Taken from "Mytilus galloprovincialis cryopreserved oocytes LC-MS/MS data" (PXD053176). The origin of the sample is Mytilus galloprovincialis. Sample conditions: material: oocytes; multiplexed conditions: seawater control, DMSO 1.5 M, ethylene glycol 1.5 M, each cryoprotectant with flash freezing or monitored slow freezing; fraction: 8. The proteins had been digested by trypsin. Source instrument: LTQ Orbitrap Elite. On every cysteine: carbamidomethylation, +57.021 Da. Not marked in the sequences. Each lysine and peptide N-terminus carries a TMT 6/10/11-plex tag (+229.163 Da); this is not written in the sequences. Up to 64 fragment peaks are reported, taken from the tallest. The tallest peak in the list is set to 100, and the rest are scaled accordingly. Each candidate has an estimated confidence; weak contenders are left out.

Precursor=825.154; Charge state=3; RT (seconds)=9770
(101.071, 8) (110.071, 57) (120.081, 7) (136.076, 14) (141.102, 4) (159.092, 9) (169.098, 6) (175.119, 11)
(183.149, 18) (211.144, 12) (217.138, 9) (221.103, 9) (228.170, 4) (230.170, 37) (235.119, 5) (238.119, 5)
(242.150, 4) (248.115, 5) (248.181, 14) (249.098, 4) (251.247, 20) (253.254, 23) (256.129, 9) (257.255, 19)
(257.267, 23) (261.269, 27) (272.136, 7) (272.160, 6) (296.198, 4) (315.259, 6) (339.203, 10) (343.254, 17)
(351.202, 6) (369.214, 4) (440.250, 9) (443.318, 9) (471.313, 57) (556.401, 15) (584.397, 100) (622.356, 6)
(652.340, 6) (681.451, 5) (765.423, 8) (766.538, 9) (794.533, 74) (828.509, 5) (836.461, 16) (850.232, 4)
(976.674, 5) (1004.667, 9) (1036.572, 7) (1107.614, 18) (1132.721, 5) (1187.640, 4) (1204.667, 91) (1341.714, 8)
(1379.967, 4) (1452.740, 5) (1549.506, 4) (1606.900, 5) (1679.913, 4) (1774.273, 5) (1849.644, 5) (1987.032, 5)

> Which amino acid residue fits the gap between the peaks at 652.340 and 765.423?
Delta = 113.083; match: leucine or isoleucine (L/I) (residue mass 113.084).

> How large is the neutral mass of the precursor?
It comes to 2472.440 Da, via (m/z − 1.00728) × 3.

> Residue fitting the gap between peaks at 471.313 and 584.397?
Peak-to-peak difference 113.084; matches leucine or isoleucine (L/I), residue mass 113.084.

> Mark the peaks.
y1 (175.119) | y5 (652.340) | y6 (765.423) | y7 (836.461) | y9 (1036.572) | y10 (1107.614) | y11 (1204.667) | y12 (1341.714) | y15 (1679.913) | b1 (343.254) | b2 (471.313) | b3 (584.397) | b4 (681.451) | b5 (794.533) | b7 (1004.667) | b8 (1132.721) | y2-NH3 (272.136) | y11-NH3 (1187.640) | a1 (315.259) | a2 (443.318) | a3 (556.401) | a5 (766.538) | a7 (976.674) | internal-PA-CO (141.102) | internal-PA (169.098) | internal-IP-CO (183.149) | internal-IP (211.144) | internal-HP (235.119) | internal-PAS-H2O (238.119) | internal-QI (242.150) | internal-PAS (256.129) | internal-ASI (272.160) | internal-QIP (339.203) | internal-PASI (369.214) | internal-PASIA (440.250) | Imm-Q (101.071) | Imm-H (110.071) | Imm-Y (136.076) | tag ion (230.170)

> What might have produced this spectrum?
LQIPLPIQHPASIAISIYNR
Probability correct: 99%